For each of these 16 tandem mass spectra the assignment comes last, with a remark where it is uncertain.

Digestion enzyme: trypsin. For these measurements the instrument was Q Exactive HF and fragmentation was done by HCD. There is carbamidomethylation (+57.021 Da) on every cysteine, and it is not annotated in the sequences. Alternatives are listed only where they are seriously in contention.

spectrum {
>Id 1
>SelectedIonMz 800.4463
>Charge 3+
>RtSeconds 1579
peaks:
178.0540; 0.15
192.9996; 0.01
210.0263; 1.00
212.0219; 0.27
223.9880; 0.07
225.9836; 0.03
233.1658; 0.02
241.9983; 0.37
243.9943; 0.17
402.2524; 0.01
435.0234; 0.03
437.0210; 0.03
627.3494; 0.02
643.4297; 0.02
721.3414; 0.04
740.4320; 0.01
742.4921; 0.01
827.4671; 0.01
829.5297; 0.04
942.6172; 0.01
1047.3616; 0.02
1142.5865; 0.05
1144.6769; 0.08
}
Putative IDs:
  LRELDLSSNNISDISVLKNLR, probable
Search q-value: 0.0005
Fragment assignments: y3 (402.25), b5 (627.35), y5 (643.43), b6 (740.43), y6 (742.49), b7 (827.47), y7 (829.53), y8 (942.62), b10 (1142.59), y10 (1144.68)

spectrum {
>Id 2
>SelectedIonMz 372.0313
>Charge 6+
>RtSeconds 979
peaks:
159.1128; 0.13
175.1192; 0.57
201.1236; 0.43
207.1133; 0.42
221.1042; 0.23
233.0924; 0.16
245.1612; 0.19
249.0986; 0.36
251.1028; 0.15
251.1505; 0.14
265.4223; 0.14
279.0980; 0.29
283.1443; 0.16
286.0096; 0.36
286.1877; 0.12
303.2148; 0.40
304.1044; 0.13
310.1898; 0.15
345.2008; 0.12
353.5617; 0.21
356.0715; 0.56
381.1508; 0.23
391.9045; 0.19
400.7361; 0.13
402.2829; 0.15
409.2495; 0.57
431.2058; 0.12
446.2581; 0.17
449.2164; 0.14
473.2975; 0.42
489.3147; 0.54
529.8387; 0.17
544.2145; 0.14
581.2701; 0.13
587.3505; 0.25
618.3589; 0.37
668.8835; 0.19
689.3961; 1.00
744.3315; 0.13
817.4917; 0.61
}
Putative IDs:
  YDQHLSFYDLKKAESVKR, secure
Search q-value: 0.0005
Fragment assignments: y1 (175.12), int(LS) (201.12), y4^2 (245.16), a2 (251.10), int(HL) (251.15), b2 (279.10), y2-NH3 (286.19), y2 (303.21), y6^2 (345.20), y9^3 (353.56), int(DQH) (381.15), y10^3 (391.90), y7-NH3^2 (400.74), y3 (402.28), y7^2 (409.25), y11^3 (446.26), y8^2 (473.30), y4 (489.31), y9^2 (529.84), b4 (544.21), y10^2 (587.35), y5 (618.36), y11^2 (668.88), y6 (689.40), b6 (744.33), y7 (817.49)

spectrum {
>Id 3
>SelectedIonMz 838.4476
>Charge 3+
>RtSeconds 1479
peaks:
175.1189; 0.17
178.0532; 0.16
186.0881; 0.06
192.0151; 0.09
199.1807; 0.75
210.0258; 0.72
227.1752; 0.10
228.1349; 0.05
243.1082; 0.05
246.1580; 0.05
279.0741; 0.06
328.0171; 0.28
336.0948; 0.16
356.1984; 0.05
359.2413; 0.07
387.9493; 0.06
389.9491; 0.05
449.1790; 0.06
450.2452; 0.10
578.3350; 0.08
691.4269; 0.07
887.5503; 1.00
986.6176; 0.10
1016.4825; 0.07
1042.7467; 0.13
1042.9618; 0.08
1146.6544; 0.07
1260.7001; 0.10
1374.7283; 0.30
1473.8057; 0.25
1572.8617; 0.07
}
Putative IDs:
  LIGNASANAEVVNNCVPVLKQFR, secure
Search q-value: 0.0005
Fragment assignments: y1 (175.12), int(NA) (186.09), a2 (199.18), b2 (227.18), int(GNA) (243.11), y3 (450.25), y4 (578.34), y5 (691.43), y7 (887.55), y8 (986.62), y9 (1146.65), y10 (1260.70), y11 (1374.73), y12 (1473.81), y13 (1572.86)

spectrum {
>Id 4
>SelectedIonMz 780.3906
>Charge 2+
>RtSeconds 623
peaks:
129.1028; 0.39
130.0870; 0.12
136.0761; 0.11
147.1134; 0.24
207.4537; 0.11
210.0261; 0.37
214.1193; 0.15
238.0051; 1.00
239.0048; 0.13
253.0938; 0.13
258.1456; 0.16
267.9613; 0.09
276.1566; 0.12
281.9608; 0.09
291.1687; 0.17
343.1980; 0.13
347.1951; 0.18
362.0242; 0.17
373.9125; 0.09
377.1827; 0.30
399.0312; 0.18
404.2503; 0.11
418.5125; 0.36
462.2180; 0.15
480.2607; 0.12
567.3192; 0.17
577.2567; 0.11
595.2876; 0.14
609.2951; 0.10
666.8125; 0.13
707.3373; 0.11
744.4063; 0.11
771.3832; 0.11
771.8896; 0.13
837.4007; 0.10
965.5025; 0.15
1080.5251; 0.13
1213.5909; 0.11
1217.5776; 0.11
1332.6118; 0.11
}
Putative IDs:
  KVDHDKFLDDAEK, secure
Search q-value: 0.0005
Fragment assignments: y1-H2O (129.10), y1-NH3 (130.09), y1 (147.11), y2-H2O (258.15), y2 (276.16), b3 (343.20), y3 (347.20), y4 (462.22), b4 (480.26), y5 (577.26), b5 (595.29), y10^2 (609.30), y11^2 (666.81), b12^2 (707.34), p-H2O^2 (771.38), p-NH3^2 (771.89), y7 (837.40), y8 (965.50), y9 (1080.53), b10 (1213.59), y10 (1217.58), y11 (1332.61)

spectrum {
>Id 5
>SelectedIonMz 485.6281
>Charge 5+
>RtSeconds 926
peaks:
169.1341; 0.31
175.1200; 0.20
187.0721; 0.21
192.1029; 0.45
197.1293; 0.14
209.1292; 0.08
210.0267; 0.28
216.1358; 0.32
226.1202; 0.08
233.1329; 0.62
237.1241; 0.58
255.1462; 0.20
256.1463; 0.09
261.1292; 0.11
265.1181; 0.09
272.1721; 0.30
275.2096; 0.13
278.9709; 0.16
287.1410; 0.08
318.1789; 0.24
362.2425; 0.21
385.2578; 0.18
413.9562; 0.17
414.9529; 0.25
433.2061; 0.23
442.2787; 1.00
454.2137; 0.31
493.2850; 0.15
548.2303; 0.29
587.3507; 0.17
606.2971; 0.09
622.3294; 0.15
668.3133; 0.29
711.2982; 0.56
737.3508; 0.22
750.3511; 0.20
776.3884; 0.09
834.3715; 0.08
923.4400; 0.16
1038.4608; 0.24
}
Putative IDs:
  GTYTGETSKGEFKDWDEMSKK, probable
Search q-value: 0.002
Fragment assignments: y2 (275.21), y3 (362.24), b9-H2O^2 (454.21), y4 (493.29), y5 (622.33), y6 (737.35), y12^2 (750.35), y7 (923.44), y8 (1038.46)

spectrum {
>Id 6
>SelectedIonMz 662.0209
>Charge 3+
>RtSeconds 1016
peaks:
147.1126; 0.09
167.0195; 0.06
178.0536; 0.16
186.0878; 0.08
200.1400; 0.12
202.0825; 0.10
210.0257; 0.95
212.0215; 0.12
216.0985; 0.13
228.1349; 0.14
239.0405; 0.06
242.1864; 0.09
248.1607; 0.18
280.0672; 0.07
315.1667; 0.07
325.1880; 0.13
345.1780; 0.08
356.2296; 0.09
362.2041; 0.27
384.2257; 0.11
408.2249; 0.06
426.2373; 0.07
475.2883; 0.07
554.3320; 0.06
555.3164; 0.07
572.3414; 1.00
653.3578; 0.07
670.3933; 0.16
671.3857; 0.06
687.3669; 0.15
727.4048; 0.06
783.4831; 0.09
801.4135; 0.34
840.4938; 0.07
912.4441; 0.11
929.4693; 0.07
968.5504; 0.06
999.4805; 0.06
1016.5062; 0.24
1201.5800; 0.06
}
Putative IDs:
  IKNLSNLGQSQNDPLNTK, secure
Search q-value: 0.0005
Fragment assignments: y1 (147.11), int(GQ) (186.09), int(NL-CO) (200.14), int(SN) (202.08), int(QS) (216.10), int(NL) (228.13), b2 (242.19), y2 (248.16), int(NLS) (315.17), int(PLN) (325.19), y3-NH3 (345.18), b3 (356.23), y3 (362.20), int(PLNT) (426.24), y4 (475.29), y5-H2O (554.33), y5-NH3 (555.32), y5 (572.34), b6-NH3 (653.36), b6 (670.39), y6 (687.37), y7 (801.41), b8 (840.49), y8-NH3 (912.44), y8 (929.47), b9 (968.55), y9-NH3 (999.48), y9 (1016.51), y11 (1201.58)

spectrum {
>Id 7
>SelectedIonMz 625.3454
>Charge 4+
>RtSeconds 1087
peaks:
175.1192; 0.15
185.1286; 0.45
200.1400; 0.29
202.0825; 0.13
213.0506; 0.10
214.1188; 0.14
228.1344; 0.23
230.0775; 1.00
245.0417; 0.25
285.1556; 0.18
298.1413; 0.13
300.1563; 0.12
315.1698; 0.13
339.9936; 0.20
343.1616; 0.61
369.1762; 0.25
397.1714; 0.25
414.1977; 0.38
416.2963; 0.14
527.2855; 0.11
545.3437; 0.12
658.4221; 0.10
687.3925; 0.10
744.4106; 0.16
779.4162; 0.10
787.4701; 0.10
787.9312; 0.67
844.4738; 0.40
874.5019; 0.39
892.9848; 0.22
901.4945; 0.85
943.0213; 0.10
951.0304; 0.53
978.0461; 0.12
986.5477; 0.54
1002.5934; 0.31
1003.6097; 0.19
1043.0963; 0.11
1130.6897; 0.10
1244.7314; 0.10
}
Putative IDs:
  AIDNLAVNLSNENKKSEIEKLR, secure
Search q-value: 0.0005
Fragment assignments: y1 (175.12), b2 (185.13), y3-NH3^2 (200.14), int(SN) (202.08), int(VN) (214.12), int(NL) (228.13), int(DN) (230.08), int(AVN) (285.16), b3 (300.16), int(NLS) (315.17), int(IDN) (343.16), b4-NH3 (397.17), b4 (414.20), y3 (416.30), b5 (527.29), y4 (545.34), y5 (658.42), y11^2 (687.39), y12^2 (744.41), y13-NH3^2 (779.42), y6 (787.47), y13^2 (787.93), y14^2 (844.47), y7 (874.50), y15-NH3^2 (892.98), y15^2 (901.49), y16^2 (951.03), y17-NH3^2 (978.05), y17^2 (986.55), y8 (1002.59), y18^2 (1043.10), y9 (1130.69), y10 (1244.73)

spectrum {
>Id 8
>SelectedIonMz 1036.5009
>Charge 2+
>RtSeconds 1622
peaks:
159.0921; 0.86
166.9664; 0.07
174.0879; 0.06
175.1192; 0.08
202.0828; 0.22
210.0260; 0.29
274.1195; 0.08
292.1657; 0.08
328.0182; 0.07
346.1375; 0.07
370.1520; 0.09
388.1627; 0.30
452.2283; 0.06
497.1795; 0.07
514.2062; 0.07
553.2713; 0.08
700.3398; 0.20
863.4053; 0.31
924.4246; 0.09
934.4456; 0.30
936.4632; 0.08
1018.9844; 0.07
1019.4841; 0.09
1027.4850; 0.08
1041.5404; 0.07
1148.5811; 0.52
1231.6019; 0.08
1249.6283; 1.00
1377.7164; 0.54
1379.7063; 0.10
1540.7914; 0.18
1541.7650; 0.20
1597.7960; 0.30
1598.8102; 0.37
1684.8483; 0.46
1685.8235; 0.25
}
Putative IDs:
  NSWSGYKTLTAYFTNYR, secure
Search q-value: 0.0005
Fragment assignments: immonium W (159.09), a2 (174.09), y1 (175.12), b2 (202.08), int(SW) (274.12), int(YK) (292.17), b3-H2O (370.15), b3 (388.16), y3 (452.23), b5-H2O (514.21), y4 (553.27), y5 (700.34), y6 (863.41), b8 (924.42), y7 (934.45), b9-H2O (1019.48), p-H2O^2 (1027.49), y9 (1148.58), y10-H2O (1231.60), y10 (1249.63), y11 (1377.72), y12 (1540.79), y13 (1597.80), y13+i (1598.81), y14 (1684.85)

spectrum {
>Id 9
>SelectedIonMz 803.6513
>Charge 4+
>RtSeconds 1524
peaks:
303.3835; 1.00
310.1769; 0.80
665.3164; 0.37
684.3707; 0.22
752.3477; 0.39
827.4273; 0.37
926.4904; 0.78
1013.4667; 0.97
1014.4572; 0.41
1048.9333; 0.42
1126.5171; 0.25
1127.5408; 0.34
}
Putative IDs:
  VVGNDKALEVGNADDVLTM(ox)KIFNSPEEYK, uncertain
Fragment assignments: y2 (310.18), y5 (665.32), b7 (684.37), y6 (752.35), b9 (926.49), y8 (1013.47)

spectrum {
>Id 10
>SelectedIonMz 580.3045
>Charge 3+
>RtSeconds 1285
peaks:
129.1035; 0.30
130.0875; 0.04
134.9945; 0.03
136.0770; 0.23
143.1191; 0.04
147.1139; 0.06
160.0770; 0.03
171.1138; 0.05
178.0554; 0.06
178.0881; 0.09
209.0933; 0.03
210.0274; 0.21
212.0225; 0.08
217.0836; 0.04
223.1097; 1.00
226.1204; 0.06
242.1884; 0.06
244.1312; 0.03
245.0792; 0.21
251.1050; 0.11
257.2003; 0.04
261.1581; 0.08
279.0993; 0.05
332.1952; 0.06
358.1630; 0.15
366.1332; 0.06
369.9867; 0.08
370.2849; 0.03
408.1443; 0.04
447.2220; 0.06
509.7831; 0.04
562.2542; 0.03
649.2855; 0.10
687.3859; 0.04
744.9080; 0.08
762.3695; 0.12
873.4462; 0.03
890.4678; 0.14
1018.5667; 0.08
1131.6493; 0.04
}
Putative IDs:
  SYDEIIKKLSDDANK, probable
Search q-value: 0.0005
Fragment assignments: y1-H2O (129.10), y1-NH3 (130.09), immonium Y (136.08), y1 (147.11), int(DE-CO) (217.08), a2 (223.11), int(IK) (242.19), y2-NH3 (244.13), int(DE) (245.08), b2 (251.11), int(KK) (257.20), y2 (261.16), int(YD) (279.10), y3 (332.20), int(DEI) (358.16), b3 (366.13), int(IKK) (370.28), int(YDE) (408.14), y4 (447.22), y9^2 (509.78), y5 (562.25), y6 (649.29), y12^2 (687.39), y13^2 (744.91), y7 (762.37), y8-NH3 (873.45), y8 (890.47), y9 (1018.57), y10 (1131.65)

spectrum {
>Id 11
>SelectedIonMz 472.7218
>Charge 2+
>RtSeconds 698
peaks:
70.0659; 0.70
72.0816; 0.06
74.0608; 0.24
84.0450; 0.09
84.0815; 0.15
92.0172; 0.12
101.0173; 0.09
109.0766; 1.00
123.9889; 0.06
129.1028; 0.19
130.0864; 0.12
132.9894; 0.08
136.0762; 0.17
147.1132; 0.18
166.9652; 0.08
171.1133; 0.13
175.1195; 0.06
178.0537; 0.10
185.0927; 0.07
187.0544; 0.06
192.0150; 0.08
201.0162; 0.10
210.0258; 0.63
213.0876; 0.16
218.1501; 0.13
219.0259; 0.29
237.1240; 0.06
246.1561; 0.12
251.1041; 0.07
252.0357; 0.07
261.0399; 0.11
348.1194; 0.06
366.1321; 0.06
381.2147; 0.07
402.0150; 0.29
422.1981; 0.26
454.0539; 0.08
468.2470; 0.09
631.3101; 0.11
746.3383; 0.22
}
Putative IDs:
  TPDYSYAK, secure
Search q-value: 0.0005
Fragment assignments: immonium P (70.07), a1 (74.06), immonium K-NH3 (84.08), y1-H2O (129.10), y1-NH3 (130.09), immonium Y (136.08), y1 (147.11), a2 (171.11), y2 (218.15), int(DYS-H2O) (348.12), int(DYS) (366.13), y3 (381.21), y7^2 (422.20), y4 (468.25), y5 (631.31), y6 (746.34)

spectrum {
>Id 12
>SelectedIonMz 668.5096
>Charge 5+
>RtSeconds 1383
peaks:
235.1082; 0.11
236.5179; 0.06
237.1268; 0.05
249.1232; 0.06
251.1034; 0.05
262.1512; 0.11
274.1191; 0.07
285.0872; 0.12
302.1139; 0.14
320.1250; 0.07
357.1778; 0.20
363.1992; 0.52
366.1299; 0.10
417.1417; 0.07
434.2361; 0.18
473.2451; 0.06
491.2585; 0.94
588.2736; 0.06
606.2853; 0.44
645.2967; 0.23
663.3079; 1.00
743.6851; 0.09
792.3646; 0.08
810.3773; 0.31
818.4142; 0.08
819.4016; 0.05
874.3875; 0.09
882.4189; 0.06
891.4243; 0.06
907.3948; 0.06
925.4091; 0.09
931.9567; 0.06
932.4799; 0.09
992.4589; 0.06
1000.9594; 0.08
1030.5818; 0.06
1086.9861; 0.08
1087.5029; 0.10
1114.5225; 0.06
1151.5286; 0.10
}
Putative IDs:
  NIEFSGKDSKDEDGKIVSYDWDFGDGATSR, probable
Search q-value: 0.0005
Fragment assignments: int(FS) (235.11), y5-H2O^2 (237.13), int(SY) (251.10), y2 (262.15), int(DW-CO) (274.12), int(DW) (302.11), int(DFG) (320.13), b3 (357.18), y3 (363.20), int(SYD) (366.13), int(DWD) (417.14), y4 (434.24), y5-H2O (473.25), y5 (491.26), y6-H2O (588.27), y6 (606.29), y7-H2O (645.30), y7 (663.31), y8-H2O (792.36), y8 (810.38), b8-NH3 (874.39), b8 (891.42), y9-H2O (907.39), y9 (925.41), b17^2 (931.96), b20^2 (1114.52)

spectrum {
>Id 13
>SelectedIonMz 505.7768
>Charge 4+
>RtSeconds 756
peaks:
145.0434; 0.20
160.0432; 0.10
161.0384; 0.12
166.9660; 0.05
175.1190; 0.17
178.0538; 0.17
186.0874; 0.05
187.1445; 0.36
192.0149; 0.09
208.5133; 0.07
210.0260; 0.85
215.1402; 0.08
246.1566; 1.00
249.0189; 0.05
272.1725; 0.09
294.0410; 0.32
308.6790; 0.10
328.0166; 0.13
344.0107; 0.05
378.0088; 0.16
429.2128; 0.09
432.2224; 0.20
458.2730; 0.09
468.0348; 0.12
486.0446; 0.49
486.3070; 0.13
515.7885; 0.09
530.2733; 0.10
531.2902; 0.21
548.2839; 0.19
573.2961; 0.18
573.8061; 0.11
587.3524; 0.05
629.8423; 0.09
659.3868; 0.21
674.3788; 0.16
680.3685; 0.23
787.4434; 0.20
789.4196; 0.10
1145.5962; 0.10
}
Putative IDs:
  FKANSITIDDKQKVADAR, secure
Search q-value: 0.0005
Fragment assignments: y1 (175.12), int(AN) (186.09), int(IT-CO) (187.14), int(IT) (215.14), y2 (246.16), y4 (432.22), y8^2 (458.27), y9^2 (515.79), b5-H2O (530.27), y5 (531.29), b5 (548.28), y10^2 (573.30), y11^2 (629.84), y6 (659.39), y12^2 (680.37), y7 (787.44), y10 (1145.60)

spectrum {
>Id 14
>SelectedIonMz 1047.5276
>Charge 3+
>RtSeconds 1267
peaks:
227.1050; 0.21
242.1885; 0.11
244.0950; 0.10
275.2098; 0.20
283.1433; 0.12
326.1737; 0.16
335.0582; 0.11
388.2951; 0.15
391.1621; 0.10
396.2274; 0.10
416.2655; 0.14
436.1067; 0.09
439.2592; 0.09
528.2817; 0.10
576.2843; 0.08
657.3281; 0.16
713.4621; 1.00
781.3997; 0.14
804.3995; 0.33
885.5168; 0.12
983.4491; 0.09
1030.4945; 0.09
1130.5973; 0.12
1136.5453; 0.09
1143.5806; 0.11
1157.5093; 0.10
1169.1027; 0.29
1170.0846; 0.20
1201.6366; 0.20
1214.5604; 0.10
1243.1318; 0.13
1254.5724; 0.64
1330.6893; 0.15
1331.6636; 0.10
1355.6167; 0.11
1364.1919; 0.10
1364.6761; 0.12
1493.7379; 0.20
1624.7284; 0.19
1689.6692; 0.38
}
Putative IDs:
  LDGKNEFPEISTTSKYEANMGDPEVLKK, probable
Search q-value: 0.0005
Fragment assignments: int(PE) (227.11), int(LK) (242.19), int(NE) (244.10), y2 (275.21), int(PEV) (326.17), y3 (388.30), int(NEF) (391.16), b4-H2O (396.23), int(PEVL) (439.26), b5 (528.28), b6 (657.33), y6 (713.46), b7 (804.40), y8 (885.52), b9 (1030.49), y10 (1130.60), b10 (1143.58), y21^2 (1169.10), y11 (1201.64), b22^2 (1214.56), b23-NH3^2 (1254.57), y12 (1330.69), b12 (1331.66), y24^2 (1364.19), y13 (1493.74)

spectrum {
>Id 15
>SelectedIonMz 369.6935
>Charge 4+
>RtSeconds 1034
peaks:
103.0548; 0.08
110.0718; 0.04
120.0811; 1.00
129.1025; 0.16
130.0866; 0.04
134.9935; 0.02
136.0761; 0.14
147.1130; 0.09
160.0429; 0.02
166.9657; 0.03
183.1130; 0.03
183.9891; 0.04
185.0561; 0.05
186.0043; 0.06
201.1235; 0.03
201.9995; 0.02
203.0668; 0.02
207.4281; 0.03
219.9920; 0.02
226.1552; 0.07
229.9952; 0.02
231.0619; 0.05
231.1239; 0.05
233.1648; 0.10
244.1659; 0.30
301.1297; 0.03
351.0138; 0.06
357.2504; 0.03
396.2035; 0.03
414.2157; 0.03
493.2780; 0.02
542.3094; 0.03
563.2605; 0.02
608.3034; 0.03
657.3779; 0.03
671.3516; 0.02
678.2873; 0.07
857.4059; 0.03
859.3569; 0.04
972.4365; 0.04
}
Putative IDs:
  FLDDAEKHYLPK, secure
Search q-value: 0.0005
Fragment assignments: immonium H (110.07), immonium F (120.08), y1-H2O (129.10), y1-NH3 (130.09), immonium Y (136.08), y1 (147.11), int(DD-CO) (203.07), y2-H2O (226.16), int(DD) (231.06), a2 (233.16), y2 (244.17), int(HY) (301.13), y3 (357.25), int(HYL) (414.22), y8^2 (493.28), int(KHYL) (542.31), y10^2 (608.30), y5 (657.38)

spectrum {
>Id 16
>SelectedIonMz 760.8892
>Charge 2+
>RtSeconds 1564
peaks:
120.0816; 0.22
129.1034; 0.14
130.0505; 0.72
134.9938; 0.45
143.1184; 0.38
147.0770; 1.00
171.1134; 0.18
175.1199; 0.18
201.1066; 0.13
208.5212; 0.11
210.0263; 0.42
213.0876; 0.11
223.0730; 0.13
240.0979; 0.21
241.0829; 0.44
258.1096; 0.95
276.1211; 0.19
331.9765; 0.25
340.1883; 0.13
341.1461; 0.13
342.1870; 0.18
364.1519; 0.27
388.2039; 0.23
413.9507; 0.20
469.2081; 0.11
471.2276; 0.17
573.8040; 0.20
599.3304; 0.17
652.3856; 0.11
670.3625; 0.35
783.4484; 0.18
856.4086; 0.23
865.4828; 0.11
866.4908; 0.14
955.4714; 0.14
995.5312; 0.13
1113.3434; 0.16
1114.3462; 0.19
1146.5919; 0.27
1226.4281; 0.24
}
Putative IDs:
  MPIEKAITFDVEQ, secure
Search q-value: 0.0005
Fragment assignments: immonium F (120.08), y1-NH3 (130.05), y1 (147.08), a2 (201.11), y2-H2O (258.11), y2 (276.12), int(PIE) (340.19), b3 (342.19), int(TFD) (364.15), b4 (471.23), b10^2 (573.80), b5 (599.33), b6 (670.36), b7 (783.45), b8-H2O (866.49), b10 (1146.59)